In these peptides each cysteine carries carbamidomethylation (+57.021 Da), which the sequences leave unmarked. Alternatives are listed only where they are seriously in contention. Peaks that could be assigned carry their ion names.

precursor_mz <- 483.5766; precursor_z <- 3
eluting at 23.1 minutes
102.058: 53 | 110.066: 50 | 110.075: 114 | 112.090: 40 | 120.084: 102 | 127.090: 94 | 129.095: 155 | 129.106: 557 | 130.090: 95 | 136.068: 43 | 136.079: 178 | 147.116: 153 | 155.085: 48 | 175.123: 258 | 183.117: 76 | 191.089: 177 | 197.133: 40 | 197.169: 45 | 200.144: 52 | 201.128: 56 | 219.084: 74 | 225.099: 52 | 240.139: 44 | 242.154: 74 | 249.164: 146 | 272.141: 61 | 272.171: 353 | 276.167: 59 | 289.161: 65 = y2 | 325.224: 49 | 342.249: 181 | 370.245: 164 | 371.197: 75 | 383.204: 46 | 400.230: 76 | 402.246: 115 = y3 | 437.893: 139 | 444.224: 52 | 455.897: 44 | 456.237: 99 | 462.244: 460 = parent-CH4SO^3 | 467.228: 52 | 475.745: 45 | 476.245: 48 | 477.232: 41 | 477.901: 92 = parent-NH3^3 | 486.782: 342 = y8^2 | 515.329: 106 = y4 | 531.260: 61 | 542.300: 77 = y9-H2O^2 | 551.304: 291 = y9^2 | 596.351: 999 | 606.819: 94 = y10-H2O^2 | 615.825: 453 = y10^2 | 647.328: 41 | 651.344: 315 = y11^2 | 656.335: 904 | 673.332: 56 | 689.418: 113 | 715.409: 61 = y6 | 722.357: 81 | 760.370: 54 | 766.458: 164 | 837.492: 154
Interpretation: M[+15.9949]AEETRAEIINR
Probability correct: 99%
Also possible: n/a
Molecular formula: C58H101N19O22S; Calculated monoisotopic mass: 1447.7089 Da; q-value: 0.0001
Apparently also in the isolation window: KAGIPVPAGR (2+, m/z 483.30): 370.245 is b4, 400.230 is y4, 596.351 is y6, 766.458 is y8, 837.492 is y9

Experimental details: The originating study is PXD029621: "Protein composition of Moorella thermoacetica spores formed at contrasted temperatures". The sample originates from Moorella thermoacetica ATCC 39073. The study asks how sporulation temperature affects the structure and protein composition of Moorella thermoacetica spores. Spores were produced at the optimal (55 °C) or low-limit (45 °C) temperature, and total spore protein extracts were compared by label-free shotgun proteomics on three biological replicates per temperature. Protein cleavage by trypsin. Instrument = Exactive Plus; fragmentation = HCD.